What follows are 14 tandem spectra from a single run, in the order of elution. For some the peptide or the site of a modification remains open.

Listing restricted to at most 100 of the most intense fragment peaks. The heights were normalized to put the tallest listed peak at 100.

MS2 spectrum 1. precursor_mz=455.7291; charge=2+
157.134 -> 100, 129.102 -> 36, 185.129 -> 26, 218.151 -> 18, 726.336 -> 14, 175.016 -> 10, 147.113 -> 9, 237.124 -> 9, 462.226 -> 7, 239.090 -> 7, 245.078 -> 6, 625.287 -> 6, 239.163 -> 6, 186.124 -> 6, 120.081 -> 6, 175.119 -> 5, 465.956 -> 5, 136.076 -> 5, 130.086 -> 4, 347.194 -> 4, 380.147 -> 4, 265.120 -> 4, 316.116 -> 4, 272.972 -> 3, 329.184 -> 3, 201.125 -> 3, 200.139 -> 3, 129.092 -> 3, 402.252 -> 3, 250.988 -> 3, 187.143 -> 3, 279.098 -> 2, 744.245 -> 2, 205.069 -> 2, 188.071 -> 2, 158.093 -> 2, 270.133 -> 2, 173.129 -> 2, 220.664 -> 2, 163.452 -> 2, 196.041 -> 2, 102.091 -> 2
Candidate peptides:
1. ALTYDEAK (99%)
Modifications: none; Calculated monoisotopic mass: 909.4444 Da; Intensity explained: 77%; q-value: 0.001; Organism: Xenopus laevis
Marked peaks: y1-H2O at 129.102; y1-NH3 at 130.086; Imm-Y at 136.076; y1 at 147.113; a2 at 157.134; b2 at 185.129; y2-H2O at 200.139; y2-NH3 at 201.125; y2 at 218.151; int. TY-CO at 237.124; int. DE at 245.078; int. TY at 265.120; int. YD at 279.098; int. DEA at 316.116; y3-H2O at 329.184; y3 at 347.194; int. TYD at 380.147; y4 at 462.226; y5 at 625.287; y6 at 726.336

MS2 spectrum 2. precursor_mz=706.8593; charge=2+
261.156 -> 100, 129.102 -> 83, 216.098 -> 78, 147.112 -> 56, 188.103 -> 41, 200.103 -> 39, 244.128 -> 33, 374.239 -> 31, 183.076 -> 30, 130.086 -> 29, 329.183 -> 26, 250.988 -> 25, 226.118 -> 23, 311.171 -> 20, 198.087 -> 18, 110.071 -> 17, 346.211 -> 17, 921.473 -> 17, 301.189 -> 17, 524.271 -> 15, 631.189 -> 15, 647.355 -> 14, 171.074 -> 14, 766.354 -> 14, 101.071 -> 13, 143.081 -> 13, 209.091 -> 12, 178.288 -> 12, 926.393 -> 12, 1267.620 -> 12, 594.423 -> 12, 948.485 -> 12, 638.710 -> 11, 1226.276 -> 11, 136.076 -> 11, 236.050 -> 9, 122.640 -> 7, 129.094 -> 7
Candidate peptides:
1. NTLYHHC(cam)IINK (99%)
Modifications: carbamidomethylation on C7; Calculated monoisotopic mass: 1411.7031 Da; Intensity explained: 65%; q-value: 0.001; Organism: Xenopus laevis
Marked peaks: Imm-H at 110.071; y1-H2O at 129.102; y1-NH3 at 130.086; Imm-Y at 136.076; y1 at 147.112; a2 at 188.103; b2-H2O at 198.087; b2 at 216.098; y2-NH3 at 244.128; y2 at 261.156; a3 at 301.189; b3-H2O at 311.171; b3 at 329.183; y3 at 374.239; y5 at 647.355; y7 at 921.473; b7 at 926.393

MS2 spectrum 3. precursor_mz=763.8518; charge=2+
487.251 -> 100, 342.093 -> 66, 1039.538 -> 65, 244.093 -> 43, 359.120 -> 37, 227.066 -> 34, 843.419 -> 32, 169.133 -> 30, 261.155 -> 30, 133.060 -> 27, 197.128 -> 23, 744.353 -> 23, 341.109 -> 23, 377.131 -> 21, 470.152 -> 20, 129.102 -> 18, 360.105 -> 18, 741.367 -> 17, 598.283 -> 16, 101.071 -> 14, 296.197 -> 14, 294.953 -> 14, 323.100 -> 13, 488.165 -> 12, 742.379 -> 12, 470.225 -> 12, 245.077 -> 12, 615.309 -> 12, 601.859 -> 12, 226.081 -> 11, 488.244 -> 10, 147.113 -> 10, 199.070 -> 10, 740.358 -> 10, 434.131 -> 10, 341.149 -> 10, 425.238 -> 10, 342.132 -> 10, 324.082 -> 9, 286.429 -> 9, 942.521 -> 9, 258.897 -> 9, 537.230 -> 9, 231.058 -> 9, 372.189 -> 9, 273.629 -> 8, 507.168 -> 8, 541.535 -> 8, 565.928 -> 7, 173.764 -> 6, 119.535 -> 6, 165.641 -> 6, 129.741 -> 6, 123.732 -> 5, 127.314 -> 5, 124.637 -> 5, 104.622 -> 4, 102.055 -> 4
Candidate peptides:
1. EDDQPVVEQPENK (99%)
Modifications: none; Calculated monoisotopic mass: 1525.6896 Da; Intensity explained: 66%; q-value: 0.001; Organism: Xenopus laevis
Marked peaks: Imm-Q at 101.071; a1 at 102.055; y1-H2O at 129.102; y1 at 147.113; int. PV-CO at 169.133; int. PV at 197.128; b2-H2O at 227.066; int. DQ at 244.093; b2 at 245.077; y2 at 261.155; int. PVV at 296.197; b3-H2O at 342.093; int. DDQ at 359.120; b3 at 360.105; y3-H2O at 372.189; int. PVVE at 425.238; b4-H2O at 470.152; y4-NH3 at 470.225; y4 at 487.251; b4 at 488.165; y5-NH3 at 598.283; y5 at 615.309; y6 at 744.353; y7 at 843.419; y9 at 1039.538

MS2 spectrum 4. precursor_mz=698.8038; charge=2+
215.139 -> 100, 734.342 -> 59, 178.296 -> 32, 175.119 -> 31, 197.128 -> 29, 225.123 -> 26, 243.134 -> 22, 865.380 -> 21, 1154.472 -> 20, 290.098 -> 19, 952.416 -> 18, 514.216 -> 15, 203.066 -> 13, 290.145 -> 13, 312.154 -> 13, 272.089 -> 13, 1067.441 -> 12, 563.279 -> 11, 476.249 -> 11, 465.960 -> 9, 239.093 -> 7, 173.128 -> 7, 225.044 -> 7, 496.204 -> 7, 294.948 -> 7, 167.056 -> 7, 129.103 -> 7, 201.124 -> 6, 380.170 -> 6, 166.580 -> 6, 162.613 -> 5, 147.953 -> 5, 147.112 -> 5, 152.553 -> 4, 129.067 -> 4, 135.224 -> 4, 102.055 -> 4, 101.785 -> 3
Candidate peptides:
1. ELSDSMGNSSVDR (99%)
Modifications: none; Calculated monoisotopic mass: 1395.5936 Da; Intensity explained: 74%; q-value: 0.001; Organism: Xenopus laevis
Marked peaks: a1 at 102.055; int. LS-CO at 173.128; y1 at 175.119; int. LS at 201.124; int. SD at 203.066; a2 at 215.139; b2-H2O at 225.123; b2 at 243.134; int. SDS-H2O at 272.089; int. SDS at 290.098; y2 at 290.145; b3-H2O at 312.154; y4 at 476.249; b5-H2O at 514.216; y5 at 563.279; y7 at 734.342; y8 at 865.380; y9 at 952.416; y10 at 1067.441; y11 at 1154.472

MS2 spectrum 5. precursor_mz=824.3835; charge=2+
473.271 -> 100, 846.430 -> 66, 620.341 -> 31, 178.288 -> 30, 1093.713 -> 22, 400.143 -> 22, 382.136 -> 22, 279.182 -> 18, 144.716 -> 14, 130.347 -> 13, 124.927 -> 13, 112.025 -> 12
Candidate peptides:
1. EGSSGAQGQPEFPTQK (60%)
Marked peaks: b5-H2O at 400.143; y4 at 473.271; y5 at 620.341; y7 at 846.430

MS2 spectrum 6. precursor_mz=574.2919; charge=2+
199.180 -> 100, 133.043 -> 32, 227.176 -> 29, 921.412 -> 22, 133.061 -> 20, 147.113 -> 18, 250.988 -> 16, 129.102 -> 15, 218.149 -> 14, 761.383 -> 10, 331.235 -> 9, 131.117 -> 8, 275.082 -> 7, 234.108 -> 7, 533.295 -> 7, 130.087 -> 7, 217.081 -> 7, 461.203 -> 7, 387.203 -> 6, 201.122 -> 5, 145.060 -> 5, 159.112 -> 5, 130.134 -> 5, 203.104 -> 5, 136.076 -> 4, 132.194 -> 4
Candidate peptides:
1. LLC(cam)NNSDLAK (99%)
Modifications: carbamidomethylation on C3; Calculated monoisotopic mass: 1146.5703 Da; Intensity explained: 77%; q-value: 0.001; Organism: Xenopus laevis
Marked peaks: y1-H2O at 129.102; y1-NH3 at 130.087; Imm-C(cam) at 133.043; y1 at 147.113; a2 at 199.180; y2-NH3 at 201.122; y2 at 218.149; b2 at 227.176; int. C(cam)N at 275.082; y3 at 331.235; b3 at 387.203; y8++ at 461.203; y5 at 533.295; y7 at 761.383; y8 at 921.412

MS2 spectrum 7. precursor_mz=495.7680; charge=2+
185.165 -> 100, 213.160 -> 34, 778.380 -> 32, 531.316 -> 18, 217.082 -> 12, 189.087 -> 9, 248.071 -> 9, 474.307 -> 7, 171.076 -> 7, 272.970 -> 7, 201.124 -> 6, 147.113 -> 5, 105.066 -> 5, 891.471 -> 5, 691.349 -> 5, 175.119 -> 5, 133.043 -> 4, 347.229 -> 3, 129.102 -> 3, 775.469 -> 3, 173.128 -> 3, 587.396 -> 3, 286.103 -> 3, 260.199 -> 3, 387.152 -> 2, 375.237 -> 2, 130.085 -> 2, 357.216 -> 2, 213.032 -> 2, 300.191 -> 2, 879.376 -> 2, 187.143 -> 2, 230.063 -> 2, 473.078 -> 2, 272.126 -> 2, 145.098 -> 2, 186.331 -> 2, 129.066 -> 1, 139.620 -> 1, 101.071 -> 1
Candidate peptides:
1. VLSC(cam)PSSLK (99%)
Modifications: carbamidomethylation on C4; Calculated monoisotopic mass: 989.5216 Da; Intensity explained: 74%; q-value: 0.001
Marked peaks: y1-H2O at 129.102; y1-NH3 at 130.085; Imm-C(cam) at 133.043; y1 at 147.113; int. LS-CO at 173.128; a2 at 185.165; int. LS at 201.124; b2 at 213.160; int. SC(cam) at 248.071; y2 at 260.199; int. PSS at 272.126; b3 at 300.191; y3 at 347.229; y5 at 531.316; y6 at 691.349; y7 at 778.380; y8 at 891.471

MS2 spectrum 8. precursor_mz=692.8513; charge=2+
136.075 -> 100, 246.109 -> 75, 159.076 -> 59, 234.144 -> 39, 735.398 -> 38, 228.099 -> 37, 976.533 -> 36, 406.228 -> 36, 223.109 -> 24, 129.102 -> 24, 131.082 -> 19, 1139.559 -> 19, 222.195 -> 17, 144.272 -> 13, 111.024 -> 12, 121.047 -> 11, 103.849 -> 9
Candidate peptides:
1. TGSYGALSEITASK (90%)
Modifications: none; Calculated monoisotopic mass: 1383.6882 Da; Intensity explained: 81%; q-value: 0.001
Marked peaks: y1-H2O at 129.102; a2 at 131.082; Imm-Y at 136.075; b2 at 159.076; b3-H2O at 228.099; y2 at 234.144; b3 at 246.109; y4 at 406.228; y7 at 735.398; y10 at 976.533

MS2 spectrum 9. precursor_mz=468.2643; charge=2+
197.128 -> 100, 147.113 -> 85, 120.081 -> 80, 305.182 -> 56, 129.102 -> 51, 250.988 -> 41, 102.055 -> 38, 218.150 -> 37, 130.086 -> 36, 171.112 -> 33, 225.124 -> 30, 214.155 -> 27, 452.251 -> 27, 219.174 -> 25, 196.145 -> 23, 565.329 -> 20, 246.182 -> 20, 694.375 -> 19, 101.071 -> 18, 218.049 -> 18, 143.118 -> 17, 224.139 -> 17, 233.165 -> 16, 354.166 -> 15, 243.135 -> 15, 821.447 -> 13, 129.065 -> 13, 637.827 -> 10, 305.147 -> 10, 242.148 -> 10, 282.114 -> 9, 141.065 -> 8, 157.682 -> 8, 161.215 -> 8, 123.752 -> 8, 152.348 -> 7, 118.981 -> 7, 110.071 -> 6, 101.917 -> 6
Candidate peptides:
1. QLELFSAK (99%)
Modifications: none; Calculated monoisotopic mass: 934.5124 Da; Intensity explained: 59%; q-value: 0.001
Marked peaks: a1 at 101.071; Imm-E at 102.055; Imm-F at 120.081; y1-H2O at 129.102; y1-NH3 at 130.086; y1 at 147.113; a2 at 214.155; y2 at 218.150; b2-H2O at 224.139; b2-NH3 at 225.124; b2 at 242.148; int. LE at 243.135; y3 at 305.182; b3-NH3 at 354.166; y4 at 452.251; y5 at 565.329; y6 at 694.375

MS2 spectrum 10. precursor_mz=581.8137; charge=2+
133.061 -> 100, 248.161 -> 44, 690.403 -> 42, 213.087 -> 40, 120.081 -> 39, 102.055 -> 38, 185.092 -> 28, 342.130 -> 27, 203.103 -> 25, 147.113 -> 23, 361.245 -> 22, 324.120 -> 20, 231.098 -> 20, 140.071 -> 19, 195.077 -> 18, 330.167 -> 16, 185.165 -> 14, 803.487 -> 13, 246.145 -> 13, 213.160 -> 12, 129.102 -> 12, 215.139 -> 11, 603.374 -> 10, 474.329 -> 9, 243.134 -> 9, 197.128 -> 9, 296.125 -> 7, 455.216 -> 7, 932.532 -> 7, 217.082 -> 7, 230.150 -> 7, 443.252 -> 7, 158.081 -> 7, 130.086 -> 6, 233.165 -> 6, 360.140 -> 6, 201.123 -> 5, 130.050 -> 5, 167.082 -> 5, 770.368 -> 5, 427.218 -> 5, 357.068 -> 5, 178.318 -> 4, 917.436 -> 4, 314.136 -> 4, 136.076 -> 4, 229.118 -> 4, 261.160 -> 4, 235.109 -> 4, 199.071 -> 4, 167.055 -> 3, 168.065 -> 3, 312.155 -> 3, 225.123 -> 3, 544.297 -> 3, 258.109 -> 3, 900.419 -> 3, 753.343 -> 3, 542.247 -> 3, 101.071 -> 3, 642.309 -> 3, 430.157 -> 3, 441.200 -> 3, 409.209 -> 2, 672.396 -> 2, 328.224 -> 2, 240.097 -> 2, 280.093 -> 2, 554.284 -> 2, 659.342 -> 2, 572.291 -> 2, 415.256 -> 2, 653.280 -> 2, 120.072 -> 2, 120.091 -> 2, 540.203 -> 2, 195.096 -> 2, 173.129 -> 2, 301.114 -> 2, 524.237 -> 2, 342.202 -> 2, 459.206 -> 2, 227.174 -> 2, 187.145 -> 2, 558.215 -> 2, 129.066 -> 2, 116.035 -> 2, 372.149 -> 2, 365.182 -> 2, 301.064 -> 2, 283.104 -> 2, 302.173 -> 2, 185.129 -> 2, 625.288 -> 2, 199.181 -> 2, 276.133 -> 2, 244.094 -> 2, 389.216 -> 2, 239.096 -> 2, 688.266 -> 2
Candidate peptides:
1. ETELSEIITK (99%)
Modifications: none; Calculated monoisotopic mass: 1161.6129 Da; Intensity explained: 52%; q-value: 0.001; Organism: Xenopus laevis
Marked peaks: a1 at 102.055; y1-H2O at 129.102; y1-NH3 at 130.086; y1 at 147.113; int. LS-CO at 173.129; int. IT-CO at 187.145; int. IT-H2O at 197.128; int. SE-H2O at 199.071; int. II-CO at 199.181; int. LS at 201.123; a2 at 203.103; b2-H2O at 213.087; int. IT at 215.139; int. SE at 217.082; int. EL-H2O at 225.123; int. II at 227.174; y2-H2O at 230.150; b2 at 231.098; int. EL at 243.134; y2 at 248.161; int. ELS-H2O at 312.155; int. IIT at 328.224; int. ELS at 330.167; b3-H2O at 342.130; b3 at 360.140; y3 at 361.245; int. LSEI at 443.252; b4-H2O at 455.216; int. ELSE at 459.206; y4 at 474.329; b5-H2O at 542.247; y5 at 603.374; y6-H2O at 672.396; y6 at 690.403; y7 at 803.487; y8 at 932.532

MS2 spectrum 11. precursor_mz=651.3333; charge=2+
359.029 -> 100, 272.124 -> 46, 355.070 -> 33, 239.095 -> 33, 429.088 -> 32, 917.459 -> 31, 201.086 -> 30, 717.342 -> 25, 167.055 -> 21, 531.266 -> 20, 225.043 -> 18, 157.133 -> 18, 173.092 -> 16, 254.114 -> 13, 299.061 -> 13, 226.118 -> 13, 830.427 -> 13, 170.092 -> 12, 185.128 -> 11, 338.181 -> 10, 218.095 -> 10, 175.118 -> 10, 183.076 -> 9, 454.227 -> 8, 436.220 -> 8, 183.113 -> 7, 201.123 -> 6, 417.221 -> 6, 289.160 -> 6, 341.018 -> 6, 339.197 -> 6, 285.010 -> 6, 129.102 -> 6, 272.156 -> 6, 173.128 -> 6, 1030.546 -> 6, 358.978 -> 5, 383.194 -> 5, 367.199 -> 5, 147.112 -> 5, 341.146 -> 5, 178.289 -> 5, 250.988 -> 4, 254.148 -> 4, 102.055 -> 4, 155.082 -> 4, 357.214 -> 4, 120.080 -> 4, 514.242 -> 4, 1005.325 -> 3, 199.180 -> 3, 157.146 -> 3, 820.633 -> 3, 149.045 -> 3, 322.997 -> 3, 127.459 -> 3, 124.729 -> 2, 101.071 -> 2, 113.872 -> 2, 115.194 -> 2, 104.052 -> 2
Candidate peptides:
1. EAALSLWNQNR (99%)
Modifications: none; Calculated monoisotopic mass: 1300.6524 Da; Intensity explained: 36%; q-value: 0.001
Marked peaks: Imm-Q at 101.071; a1 at 102.055; a2 at 173.092; y1 at 175.118; b2-H2O at 183.076; b2 at 201.086; b3-H2O at 254.114; b3 at 272.124; y2 at 289.160; b4-H2O at 367.199; y3 at 417.221; b5-H2O at 454.227; y4-NH3 at 514.242; y4 at 531.266; y5 at 717.342; y6 at 830.427; y7 at 917.459; y8 at 1030.546

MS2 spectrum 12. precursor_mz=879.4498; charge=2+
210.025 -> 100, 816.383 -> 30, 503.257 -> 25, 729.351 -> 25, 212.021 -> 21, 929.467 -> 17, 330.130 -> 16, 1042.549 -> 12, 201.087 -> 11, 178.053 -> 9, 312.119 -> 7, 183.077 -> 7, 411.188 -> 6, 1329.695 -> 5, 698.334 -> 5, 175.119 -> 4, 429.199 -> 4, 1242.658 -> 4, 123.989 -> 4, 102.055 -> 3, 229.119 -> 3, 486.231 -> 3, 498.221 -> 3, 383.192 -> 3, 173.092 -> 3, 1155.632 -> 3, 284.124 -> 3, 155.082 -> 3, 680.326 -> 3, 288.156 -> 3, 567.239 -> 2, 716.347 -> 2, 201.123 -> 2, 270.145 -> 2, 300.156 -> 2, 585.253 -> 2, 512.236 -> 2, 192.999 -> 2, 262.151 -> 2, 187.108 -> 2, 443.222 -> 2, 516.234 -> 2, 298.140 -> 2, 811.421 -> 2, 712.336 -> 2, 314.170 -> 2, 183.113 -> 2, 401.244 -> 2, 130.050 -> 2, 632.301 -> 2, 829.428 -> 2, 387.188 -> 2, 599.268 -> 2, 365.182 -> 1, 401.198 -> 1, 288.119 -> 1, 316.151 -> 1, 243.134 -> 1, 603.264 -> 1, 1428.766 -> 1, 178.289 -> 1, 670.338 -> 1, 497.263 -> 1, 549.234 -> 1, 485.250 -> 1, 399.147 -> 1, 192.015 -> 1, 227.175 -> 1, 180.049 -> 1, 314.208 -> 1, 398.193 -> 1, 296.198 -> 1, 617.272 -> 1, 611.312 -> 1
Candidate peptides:
1. EAEVSSLLLSPEPGSSR (99%)
Modifications: none; Calculated monoisotopic mass: 1756.8843 Da; Intensity explained: 58%; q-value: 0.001
Marked peaks: a1 at 102.055; int. PG at 155.082; a2 at 173.092; y1 at 175.119; b2-H2O at 183.077; int. SL-H2O at 183.113; int. VS at 187.108; b2 at 201.087; int. SL at 201.123; int. LL at 227.175; int. EV at 229.119; y2 at 262.151; int. SSL-H2O at 270.145; int. EPG at 284.124; int. SSL at 288.156; int. SLL-H2O at 296.198; int. EVS-H2O at 298.140; int. AEV at 300.156; b3-H2O at 312.119; int. SLL at 314.208; int. EVS at 316.151; b3 at 330.130; int. AEVS at 387.188; b4-H2O at 411.188; b4 at 429.199; y5-H2O at 485.250; y5-NH3 at 486.231; b5-H2O at 498.221; y5 at 503.257; b5 at 516.234; b6-H2O at 585.253; b6 at 603.264; y6 at 632.301; b7-H2O at 698.334; y7-NH3 at 712.336; b7 at 716.347; y7 at 729.351; b8-H2O at 811.421; y8 at 816.383; b8 at 829.428; y9 at 929.467; y10 at 1042.549; y11 at 1155.632; y12 at 1242.658; y13 at 1329.695; y14 at 1428.766

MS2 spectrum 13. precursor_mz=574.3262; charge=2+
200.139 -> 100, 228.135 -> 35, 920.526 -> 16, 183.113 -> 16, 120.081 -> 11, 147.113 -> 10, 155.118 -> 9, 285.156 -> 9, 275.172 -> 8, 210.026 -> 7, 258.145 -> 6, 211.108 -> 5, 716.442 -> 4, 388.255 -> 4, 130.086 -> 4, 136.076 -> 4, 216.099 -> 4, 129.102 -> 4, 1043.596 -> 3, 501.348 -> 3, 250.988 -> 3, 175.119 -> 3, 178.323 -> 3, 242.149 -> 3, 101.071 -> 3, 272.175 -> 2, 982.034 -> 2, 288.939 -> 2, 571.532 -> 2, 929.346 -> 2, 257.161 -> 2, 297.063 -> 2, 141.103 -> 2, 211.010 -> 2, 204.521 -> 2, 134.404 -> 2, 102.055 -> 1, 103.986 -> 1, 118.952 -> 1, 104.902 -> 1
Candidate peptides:
1. NLGFSQLLQK (99%)
Modifications: none; Calculated monoisotopic mass: 1146.6397 Da; Intensity explained: 75%; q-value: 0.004; Organism: Xenopus laevis
Marked peaks: Imm-Q at 101.071; Imm-F at 120.081; y1-H2O at 129.102; y1-NH3 at 130.086; y1 at 147.113; a2 at 200.139; b2-NH3 at 211.108; int. SQ at 216.099; b2 at 228.135; int. QL at 242.149; a3 at 257.161; y2-NH3 at 258.145; y2 at 275.172; b3 at 285.156; y3 at 388.255; y4 at 501.348; y6 at 716.442; y8 at 920.526

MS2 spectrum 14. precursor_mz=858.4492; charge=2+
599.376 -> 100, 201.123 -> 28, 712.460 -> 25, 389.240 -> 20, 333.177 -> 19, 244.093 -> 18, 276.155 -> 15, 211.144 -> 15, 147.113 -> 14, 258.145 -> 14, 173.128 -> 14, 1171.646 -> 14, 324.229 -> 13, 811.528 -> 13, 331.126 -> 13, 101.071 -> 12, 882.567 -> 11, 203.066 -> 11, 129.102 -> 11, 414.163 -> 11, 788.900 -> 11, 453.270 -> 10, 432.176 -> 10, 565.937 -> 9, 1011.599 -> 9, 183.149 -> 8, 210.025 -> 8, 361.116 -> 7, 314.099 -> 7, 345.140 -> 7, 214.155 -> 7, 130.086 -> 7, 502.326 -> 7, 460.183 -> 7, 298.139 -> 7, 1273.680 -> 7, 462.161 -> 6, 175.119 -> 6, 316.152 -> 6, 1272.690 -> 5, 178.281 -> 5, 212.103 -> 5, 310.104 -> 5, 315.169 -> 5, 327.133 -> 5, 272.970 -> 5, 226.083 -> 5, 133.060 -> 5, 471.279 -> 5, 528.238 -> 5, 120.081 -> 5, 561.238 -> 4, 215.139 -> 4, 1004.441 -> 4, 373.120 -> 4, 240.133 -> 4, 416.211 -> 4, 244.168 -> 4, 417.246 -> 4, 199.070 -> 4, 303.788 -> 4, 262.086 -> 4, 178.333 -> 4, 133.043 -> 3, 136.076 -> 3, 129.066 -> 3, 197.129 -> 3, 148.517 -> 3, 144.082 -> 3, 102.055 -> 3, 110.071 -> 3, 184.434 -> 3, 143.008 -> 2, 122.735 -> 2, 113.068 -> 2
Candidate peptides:
1. ISDQTC(cam)EAVLPLLEK (99%)
Modifications: carbamidomethylation on C6; Calculated monoisotopic mass: 1714.8811 Da; Intensity explained: 70%; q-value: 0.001
Marked peaks: Imm-Q at 101.071; Imm-E at 102.055; y1-H2O at 129.102; y1-NH3 at 130.086; Imm-C(cam) at 133.043; y1 at 147.113; a2 at 173.128; int. LP-CO at 183.149; b2 at 201.123; int. SD at 203.066; int. LP at 211.144; int. DQ at 244.093; y2-H2O at 258.145; int. TC(cam) at 262.086; y2 at 276.155; b3-H2O at 298.139; b3 at 316.152; int. LPL at 324.229; int. DQT-H2O at 327.133; int. SDQ at 331.126; int. DQT at 345.140; int. C(cam)EA at 361.116; y3 at 389.240; int. SDQT at 432.176; int. PLLE at 453.270; int. C(cam)EAV at 460.183; y4 at 502.326; b5-NH3 at 528.238; y5 at 599.376; y6 at 712.460; y7 at 811.528; y8 at 882.567; b9 at 1004.441; y9 at 1011.599; y10 at 1171.646; y11 at 1272.690

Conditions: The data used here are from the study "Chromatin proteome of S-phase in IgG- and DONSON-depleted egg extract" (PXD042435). Material from Xenopus laevis was analysed. Sample conditions: material: egg extract replicating chromatin; fraction: band 05. The protein sample was treated with trypsin for digestion. Which instrument? Orbitrap Fusion Lumos.